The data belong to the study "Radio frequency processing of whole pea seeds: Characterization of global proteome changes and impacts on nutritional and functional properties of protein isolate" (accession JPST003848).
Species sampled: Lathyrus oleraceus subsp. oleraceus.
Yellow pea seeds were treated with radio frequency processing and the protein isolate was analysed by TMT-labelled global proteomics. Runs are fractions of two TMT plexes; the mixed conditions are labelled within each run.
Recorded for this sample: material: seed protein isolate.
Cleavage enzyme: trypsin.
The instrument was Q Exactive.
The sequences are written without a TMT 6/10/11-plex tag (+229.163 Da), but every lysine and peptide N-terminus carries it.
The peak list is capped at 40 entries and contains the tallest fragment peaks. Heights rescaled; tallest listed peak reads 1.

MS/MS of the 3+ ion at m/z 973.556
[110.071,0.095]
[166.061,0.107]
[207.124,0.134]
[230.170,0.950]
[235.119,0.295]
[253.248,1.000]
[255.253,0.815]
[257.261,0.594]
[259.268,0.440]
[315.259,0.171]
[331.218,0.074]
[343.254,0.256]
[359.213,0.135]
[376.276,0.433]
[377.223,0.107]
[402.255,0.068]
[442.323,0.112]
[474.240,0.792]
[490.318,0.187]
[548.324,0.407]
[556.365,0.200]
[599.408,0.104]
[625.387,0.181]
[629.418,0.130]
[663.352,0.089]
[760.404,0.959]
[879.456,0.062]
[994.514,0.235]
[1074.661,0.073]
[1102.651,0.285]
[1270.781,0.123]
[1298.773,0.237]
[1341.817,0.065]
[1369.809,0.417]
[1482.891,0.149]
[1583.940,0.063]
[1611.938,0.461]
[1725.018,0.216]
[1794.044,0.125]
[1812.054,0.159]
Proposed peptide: EN[Deamidated]GTLKPVAIELSLPHPDGDK
Estimated confidence: 99%
Calculated monoisotopic mass: 2917.6369 Da; Share of listed intensity explained: 62%; Backbone bonds with an ion: 14 of 20; Order taken from the database: G3-K6, P7-V8, P15-H16, G19-D20
Peak labels: {"imm. H": 110.071, "internal PH-CO": 207.124, "cleaved tag": 230.170, "internal PH": 235.119, "a1": 331.218, "b1": 359.213, "y1": 376.276, "b2": 474.240, "y3": 548.324, "internal GTLK": 629.418, "y4": 663.352, "y5": 760.404, "y6-H2O": 879.456, "y7": 994.514, "a6": 1074.661, "b6": 1102.651, "a8": 1270.781, "b8": 1298.773, "a9": 1341.817, "b9": 1369.809, "b10": 1482.891, "a11": 1583.940, "b11": 1611.938, "b12": 1725.018, "b13-H2O": 1794.044, "b13": 1812.054}